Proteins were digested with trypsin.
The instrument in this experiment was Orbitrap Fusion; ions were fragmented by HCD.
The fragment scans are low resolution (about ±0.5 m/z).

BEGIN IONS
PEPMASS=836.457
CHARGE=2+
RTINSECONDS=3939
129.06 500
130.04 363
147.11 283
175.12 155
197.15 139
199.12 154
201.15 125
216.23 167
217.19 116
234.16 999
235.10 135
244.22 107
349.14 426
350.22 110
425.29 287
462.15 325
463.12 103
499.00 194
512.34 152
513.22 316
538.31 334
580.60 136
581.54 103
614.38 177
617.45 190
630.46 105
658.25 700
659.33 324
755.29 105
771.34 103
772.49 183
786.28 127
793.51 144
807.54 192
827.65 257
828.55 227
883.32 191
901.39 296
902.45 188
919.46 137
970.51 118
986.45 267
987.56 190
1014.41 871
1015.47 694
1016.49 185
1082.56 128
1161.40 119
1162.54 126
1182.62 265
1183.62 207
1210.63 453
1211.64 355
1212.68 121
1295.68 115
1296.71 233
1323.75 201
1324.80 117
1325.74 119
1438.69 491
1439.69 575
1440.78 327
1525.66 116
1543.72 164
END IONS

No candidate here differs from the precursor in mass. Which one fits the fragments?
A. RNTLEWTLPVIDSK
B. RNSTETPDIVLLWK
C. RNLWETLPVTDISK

A
b and y ions matched to peaks: 13 for A, 7 for B and 7 for C.

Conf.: very high
Annotated peaks: y1 147.11, y2 234.16, y3 349.14, y4 462.15, y6 658.25, y7 771.34, b5 614.38, b7 901.39, b8 1014.41, b10 1210.63, b11 1323.75, b12 1438.69, b13 1525.66, b7-H2O 883.32, a1 129.06, a8 986.45, a10 1182.62, a11 1295.68, p-H2O(2+) 827.65, y3 M+1 350.22, y4 M+1 463.12, y6 M+1 659.33, b7 M+1 902.45, b8 M+1 1015.47, b10 M+1 1211.64, b11 M+1 1324.80